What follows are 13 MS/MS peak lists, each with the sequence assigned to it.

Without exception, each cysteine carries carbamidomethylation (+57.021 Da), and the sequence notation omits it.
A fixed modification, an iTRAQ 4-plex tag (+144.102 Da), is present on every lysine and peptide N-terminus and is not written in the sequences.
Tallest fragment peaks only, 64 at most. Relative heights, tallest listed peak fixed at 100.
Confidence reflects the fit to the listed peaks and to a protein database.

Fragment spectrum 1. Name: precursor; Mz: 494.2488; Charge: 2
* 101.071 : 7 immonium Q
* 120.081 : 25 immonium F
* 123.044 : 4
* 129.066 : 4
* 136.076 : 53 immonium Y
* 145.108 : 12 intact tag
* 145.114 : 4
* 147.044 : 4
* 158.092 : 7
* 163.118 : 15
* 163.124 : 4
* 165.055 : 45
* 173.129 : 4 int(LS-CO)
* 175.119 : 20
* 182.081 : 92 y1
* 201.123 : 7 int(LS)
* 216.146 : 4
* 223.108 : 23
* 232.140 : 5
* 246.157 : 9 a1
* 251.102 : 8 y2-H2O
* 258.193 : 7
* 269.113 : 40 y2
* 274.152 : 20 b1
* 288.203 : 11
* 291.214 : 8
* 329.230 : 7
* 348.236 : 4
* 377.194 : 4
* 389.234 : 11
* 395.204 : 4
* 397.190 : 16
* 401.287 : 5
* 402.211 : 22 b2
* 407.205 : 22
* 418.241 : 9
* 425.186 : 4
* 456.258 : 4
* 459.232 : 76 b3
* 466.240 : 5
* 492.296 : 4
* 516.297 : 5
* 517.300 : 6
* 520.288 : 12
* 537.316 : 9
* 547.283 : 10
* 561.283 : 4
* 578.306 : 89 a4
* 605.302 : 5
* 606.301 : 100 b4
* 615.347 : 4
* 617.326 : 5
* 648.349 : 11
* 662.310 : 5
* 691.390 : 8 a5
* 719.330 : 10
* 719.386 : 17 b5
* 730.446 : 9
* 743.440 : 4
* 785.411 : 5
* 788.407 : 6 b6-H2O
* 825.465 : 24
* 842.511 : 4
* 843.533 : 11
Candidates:
#1 EQGFLSY (prob. 99%)
Monoisotopic mass: 986.4831 Da; Peptide ends: one end was not made by the enzyme

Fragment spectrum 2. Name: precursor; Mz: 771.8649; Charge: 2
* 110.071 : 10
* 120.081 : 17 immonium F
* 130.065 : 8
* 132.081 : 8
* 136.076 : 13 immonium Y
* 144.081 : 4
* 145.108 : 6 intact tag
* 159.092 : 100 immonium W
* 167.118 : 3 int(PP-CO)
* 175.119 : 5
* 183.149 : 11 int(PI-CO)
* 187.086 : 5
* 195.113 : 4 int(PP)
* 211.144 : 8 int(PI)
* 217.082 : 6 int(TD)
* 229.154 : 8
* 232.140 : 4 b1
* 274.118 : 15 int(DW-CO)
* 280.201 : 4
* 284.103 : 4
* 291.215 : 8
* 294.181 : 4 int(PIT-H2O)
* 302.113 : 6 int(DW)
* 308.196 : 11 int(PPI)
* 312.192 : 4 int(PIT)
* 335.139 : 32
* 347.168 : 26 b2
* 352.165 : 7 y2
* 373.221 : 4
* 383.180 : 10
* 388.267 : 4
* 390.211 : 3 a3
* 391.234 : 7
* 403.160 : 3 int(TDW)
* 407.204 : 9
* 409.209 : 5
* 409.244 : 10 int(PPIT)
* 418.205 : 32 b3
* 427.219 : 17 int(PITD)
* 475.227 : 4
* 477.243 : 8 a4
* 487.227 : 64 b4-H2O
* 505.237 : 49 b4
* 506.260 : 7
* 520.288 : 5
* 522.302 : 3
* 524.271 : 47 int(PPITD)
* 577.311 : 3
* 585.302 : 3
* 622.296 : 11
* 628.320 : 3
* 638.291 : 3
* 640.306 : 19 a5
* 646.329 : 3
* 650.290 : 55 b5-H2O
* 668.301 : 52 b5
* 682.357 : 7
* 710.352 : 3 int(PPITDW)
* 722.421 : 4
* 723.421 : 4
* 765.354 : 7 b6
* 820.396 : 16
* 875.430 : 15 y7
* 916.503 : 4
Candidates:
#1 SDASYPPITDWF (prob. 99%)
Monoisotopic mass: 1541.7160 Da; Peptide ends: one end was not made by the enzyme

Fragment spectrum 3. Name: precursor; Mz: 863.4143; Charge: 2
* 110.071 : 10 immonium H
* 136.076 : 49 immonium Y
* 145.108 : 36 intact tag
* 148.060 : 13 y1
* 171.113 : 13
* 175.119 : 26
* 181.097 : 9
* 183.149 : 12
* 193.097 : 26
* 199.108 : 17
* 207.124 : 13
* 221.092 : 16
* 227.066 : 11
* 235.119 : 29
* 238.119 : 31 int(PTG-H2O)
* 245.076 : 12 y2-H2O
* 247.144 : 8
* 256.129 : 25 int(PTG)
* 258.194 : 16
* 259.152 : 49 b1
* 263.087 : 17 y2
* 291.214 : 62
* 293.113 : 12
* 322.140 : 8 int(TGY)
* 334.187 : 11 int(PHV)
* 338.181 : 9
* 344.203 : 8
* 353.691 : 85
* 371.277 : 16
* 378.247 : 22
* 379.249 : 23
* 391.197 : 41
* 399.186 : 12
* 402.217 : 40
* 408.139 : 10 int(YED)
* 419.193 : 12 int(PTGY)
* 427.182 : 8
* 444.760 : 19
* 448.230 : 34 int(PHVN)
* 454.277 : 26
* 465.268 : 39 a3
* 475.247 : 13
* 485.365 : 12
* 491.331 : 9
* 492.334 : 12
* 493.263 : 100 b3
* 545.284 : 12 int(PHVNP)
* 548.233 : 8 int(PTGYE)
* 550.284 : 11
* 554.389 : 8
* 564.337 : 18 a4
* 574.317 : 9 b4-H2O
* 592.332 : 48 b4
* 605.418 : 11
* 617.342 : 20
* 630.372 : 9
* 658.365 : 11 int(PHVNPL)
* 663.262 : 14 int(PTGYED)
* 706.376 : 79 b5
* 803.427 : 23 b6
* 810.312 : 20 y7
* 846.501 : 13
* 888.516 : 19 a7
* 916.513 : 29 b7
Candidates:
#1 NPHVNPLPTGYEDE (prob. 99%)
Monoisotopic mass: 1724.8128 Da; Peptide ends: one end was not made by the enzyme

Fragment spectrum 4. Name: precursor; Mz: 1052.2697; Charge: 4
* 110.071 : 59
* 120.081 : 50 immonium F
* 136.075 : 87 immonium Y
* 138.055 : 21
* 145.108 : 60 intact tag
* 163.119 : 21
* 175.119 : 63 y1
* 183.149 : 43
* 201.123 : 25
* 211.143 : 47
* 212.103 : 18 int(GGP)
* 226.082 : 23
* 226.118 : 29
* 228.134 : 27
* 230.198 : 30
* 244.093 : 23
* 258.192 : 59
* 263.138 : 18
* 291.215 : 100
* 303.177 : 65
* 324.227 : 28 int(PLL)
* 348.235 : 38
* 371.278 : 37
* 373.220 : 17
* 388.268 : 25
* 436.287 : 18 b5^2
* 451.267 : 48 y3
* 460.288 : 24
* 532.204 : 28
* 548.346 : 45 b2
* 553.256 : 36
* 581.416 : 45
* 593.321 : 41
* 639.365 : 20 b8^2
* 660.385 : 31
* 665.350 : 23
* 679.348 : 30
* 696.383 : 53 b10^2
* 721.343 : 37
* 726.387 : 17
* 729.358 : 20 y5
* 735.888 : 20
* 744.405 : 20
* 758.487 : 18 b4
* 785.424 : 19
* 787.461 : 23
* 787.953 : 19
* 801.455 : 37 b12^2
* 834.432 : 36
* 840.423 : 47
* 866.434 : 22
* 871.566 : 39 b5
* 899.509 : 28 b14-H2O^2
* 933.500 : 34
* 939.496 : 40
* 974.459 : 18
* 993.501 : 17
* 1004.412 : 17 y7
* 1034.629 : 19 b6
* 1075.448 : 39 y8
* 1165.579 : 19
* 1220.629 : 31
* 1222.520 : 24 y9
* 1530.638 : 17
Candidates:
#1 MKPLLYQN[Deamidated]GGPIITVQVENEYGSYFACDYDYLR (prob. 90%)
Monoisotopic mass: 4205.0369 Da

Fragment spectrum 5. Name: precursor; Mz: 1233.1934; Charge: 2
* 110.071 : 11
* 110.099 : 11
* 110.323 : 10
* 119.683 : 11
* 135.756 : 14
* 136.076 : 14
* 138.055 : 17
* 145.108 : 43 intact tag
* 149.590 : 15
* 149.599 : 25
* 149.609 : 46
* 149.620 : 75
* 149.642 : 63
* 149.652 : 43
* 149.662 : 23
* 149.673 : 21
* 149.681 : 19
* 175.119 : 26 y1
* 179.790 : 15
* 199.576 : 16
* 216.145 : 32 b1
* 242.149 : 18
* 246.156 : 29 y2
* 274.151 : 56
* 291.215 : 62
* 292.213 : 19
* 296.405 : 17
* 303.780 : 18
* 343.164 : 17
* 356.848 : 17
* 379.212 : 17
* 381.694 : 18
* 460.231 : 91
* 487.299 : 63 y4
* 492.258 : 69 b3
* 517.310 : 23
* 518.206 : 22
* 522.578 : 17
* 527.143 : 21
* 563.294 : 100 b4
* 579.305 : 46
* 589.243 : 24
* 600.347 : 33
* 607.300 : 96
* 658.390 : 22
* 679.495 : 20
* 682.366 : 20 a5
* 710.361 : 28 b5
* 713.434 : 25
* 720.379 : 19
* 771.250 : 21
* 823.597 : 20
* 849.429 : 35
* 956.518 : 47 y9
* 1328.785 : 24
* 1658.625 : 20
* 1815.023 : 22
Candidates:
#1 AFEAFLSNIVKPVASDIQAR picked at isotope +1 (prob. 90%)
Monoisotopic mass: 2463.3729 Da

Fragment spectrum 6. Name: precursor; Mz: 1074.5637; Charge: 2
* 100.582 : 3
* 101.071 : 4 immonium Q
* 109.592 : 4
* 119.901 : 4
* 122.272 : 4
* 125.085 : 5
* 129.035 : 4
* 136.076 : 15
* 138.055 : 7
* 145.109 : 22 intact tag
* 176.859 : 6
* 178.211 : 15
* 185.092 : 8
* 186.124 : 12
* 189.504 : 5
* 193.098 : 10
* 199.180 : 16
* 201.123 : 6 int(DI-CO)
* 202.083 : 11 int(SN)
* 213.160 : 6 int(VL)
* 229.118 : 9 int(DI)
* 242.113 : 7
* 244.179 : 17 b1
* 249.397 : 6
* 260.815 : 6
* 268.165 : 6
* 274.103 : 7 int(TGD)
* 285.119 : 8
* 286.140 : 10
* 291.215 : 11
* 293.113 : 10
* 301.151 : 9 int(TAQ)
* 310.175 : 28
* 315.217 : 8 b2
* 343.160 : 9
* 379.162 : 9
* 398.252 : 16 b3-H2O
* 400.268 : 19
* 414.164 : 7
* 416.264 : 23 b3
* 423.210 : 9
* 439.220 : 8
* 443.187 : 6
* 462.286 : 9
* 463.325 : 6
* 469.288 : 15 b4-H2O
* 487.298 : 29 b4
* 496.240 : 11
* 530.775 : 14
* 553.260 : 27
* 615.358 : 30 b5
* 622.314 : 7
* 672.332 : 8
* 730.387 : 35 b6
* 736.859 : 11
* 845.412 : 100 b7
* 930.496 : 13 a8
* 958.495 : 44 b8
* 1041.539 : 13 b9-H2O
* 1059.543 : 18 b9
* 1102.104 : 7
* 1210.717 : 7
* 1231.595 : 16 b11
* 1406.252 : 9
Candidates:
#1 VATAQDDITGDGTTSNVLII (prob. 99%)
Monoisotopic mass: 2147.1079 Da; Peptide ends: one end was not made by the enzyme

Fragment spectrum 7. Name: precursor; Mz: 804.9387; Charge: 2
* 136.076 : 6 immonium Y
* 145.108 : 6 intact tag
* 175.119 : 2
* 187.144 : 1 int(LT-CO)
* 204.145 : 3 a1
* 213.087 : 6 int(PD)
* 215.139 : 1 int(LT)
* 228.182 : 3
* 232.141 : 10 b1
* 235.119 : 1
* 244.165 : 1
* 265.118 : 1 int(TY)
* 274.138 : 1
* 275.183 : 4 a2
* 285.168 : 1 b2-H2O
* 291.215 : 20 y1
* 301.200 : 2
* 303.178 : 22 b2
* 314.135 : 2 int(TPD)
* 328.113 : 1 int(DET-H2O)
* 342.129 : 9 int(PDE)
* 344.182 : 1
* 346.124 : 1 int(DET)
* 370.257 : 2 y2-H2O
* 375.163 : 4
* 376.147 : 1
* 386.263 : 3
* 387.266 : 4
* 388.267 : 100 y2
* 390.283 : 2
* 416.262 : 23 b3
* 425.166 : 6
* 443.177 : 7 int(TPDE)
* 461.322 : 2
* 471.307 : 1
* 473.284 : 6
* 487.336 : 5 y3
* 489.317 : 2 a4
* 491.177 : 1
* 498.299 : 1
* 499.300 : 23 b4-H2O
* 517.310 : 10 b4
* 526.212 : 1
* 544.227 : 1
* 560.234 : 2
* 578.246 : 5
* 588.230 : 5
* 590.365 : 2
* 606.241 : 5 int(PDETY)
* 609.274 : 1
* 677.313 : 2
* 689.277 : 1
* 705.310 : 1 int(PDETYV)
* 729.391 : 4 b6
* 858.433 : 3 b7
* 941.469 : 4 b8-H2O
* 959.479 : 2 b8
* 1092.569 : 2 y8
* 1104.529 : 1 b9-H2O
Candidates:
#1 SALTPDETYVPK (prob. 99%)
Monoisotopic mass: 1607.8650 Da; Peptide ends: one end was not made by the enzyme

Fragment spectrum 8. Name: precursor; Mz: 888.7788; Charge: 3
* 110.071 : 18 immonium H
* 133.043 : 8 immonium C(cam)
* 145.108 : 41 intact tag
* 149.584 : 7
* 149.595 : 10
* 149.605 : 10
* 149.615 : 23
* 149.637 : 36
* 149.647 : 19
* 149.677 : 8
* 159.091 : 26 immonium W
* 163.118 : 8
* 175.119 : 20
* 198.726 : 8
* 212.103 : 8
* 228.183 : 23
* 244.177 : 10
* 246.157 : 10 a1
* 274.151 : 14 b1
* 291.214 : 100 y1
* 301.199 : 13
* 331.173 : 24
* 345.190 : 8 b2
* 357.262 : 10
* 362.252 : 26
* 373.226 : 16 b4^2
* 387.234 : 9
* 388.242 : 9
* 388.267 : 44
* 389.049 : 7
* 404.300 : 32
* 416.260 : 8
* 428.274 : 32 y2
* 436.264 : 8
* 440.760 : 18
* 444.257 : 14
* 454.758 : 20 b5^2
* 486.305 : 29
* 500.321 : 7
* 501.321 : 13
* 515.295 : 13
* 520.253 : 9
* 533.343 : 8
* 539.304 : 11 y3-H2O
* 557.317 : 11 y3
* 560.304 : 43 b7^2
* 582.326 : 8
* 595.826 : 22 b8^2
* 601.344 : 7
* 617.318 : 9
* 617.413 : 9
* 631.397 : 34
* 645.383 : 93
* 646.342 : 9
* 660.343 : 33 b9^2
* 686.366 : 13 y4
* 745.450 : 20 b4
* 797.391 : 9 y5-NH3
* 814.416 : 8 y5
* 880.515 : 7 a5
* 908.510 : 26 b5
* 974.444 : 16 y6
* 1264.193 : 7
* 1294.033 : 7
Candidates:
#1 EAQKYPNAELAWCQEEHK picked at isotope +1 (prob. 99%)
Monoisotopic mass: 2662.3175 Da

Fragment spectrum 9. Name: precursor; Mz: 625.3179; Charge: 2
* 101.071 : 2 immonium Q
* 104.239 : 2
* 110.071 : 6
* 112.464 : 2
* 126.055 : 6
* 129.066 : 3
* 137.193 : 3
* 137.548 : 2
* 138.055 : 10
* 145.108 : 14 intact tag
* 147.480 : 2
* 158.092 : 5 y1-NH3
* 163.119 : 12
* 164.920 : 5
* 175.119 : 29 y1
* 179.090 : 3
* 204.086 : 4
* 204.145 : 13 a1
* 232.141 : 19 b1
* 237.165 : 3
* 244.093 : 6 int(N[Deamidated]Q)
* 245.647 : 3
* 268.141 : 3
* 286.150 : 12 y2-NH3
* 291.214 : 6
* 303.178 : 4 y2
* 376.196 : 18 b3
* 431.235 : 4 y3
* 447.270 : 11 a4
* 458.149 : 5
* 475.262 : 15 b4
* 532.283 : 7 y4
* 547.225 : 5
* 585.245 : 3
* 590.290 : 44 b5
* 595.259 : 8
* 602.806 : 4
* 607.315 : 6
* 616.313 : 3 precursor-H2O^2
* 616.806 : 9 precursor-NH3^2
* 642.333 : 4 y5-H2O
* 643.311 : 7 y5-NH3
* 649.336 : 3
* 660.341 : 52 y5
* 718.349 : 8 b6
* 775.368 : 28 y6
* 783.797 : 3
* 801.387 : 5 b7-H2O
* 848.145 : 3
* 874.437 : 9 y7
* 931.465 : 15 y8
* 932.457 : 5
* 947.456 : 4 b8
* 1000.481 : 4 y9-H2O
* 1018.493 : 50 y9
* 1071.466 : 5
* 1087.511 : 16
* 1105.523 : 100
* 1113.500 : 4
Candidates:
#1 SSGVN[Deamidated]QTQQR (prob. 99%)
Monoisotopic mass: 1248.6180 Da

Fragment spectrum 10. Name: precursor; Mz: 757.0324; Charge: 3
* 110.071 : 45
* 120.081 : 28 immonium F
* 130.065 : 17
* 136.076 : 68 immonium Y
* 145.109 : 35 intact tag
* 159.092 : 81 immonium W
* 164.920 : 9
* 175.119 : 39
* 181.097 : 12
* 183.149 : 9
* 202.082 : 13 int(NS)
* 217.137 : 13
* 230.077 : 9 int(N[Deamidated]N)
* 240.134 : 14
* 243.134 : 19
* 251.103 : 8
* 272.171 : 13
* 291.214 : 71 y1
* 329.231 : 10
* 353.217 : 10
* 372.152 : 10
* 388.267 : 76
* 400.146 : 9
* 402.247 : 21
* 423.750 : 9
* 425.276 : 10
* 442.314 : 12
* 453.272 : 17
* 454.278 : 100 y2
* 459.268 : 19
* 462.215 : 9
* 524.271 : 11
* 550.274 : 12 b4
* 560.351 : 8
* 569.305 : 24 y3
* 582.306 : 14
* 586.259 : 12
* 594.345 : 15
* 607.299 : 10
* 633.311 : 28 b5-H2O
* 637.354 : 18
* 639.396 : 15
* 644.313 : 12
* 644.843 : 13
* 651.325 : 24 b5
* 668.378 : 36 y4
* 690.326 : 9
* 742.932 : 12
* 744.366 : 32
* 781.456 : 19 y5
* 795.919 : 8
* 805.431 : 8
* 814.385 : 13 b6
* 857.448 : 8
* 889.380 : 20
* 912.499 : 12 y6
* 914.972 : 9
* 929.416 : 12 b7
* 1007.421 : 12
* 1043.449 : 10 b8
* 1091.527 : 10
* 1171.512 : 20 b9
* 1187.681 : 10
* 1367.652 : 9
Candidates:
#1 FNSGTYN[Deamidated]NQWMIVDYK (prob. 95%)
Monoisotopic mass: 2268.0765 Da

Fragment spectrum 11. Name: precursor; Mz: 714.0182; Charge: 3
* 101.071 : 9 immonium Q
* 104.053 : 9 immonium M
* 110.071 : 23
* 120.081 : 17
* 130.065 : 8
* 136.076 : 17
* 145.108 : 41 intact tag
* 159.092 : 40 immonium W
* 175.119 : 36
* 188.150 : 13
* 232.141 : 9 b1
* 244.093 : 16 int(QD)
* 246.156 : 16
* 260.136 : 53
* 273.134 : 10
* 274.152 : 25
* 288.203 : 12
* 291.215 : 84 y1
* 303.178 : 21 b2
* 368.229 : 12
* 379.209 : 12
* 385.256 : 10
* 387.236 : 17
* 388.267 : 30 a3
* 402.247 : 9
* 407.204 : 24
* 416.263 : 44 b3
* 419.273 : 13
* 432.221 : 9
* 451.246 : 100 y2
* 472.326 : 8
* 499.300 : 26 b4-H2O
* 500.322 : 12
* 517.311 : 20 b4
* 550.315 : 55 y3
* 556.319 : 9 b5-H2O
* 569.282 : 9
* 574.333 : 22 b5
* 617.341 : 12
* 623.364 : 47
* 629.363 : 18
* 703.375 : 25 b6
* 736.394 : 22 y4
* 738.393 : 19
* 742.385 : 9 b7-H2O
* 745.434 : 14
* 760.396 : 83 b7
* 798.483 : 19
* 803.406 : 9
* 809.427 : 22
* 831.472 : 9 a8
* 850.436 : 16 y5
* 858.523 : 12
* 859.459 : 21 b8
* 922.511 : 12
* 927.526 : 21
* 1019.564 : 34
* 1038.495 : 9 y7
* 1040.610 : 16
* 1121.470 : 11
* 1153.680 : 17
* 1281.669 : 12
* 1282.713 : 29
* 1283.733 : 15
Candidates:
#1 SALTGEGVQDGMNWVCK (prob. 99%)
Monoisotopic mass: 2139.0332 Da; Peptide ends: one end was not made by the enzyme

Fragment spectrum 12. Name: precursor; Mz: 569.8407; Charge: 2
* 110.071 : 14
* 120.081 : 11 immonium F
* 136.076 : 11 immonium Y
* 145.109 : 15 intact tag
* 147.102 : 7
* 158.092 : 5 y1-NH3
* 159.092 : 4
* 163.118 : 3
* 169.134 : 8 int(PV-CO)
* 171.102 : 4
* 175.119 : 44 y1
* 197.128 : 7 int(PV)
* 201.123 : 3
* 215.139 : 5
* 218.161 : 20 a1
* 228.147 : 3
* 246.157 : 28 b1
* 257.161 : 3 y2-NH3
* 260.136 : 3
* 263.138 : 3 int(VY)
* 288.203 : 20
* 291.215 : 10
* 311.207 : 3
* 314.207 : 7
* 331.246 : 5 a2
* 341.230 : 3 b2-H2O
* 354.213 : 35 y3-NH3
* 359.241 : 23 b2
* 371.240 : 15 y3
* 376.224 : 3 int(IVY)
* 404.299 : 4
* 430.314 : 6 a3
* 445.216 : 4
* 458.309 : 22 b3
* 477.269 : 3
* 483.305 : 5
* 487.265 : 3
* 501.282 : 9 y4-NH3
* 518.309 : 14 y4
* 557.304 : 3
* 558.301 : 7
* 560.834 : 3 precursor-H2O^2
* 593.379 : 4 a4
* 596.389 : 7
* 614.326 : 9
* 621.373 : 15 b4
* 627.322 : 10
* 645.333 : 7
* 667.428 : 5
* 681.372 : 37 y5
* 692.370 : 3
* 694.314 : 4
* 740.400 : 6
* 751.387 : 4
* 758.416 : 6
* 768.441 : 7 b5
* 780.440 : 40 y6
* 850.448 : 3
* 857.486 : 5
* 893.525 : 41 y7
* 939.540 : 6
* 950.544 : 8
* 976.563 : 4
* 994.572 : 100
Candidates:
#1 TIVYFPVR (prob. 99%)
Monoisotopic mass: 1137.6668 Da; Peptide ends: one end was not made by the enzyme

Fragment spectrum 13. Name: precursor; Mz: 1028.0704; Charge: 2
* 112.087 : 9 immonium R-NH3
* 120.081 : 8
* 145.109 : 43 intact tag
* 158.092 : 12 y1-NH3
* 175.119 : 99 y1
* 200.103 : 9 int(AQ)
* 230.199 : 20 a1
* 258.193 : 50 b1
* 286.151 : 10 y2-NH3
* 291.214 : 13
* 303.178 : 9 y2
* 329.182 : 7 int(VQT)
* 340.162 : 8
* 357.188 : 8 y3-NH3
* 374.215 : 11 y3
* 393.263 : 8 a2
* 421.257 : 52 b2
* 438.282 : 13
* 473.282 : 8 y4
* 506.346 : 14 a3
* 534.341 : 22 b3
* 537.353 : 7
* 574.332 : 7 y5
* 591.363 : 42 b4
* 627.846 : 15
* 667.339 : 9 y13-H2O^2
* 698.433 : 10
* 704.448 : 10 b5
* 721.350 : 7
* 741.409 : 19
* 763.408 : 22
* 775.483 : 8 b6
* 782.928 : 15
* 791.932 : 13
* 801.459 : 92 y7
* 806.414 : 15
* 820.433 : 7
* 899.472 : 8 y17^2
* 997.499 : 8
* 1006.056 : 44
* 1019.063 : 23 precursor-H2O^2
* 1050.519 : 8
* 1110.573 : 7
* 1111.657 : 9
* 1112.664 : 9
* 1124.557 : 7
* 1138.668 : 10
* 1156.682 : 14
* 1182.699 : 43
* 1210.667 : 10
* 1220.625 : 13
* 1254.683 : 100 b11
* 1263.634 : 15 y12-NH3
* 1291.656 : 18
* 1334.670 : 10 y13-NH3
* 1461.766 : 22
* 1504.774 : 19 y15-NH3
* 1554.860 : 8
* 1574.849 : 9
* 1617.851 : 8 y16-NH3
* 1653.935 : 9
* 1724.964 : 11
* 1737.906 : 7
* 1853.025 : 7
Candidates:
#1 LYIGLAGLATDVQTVAQR, carrying a sodium ion in place of a proton (+21.982 Da) at an undetermined site (prob. 90%)

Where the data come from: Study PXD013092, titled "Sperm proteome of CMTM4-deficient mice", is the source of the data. Taxonomy: Mus musculus. Proteins were subjected to digestion with trypsin. MS/MS acquired on Q Exactive.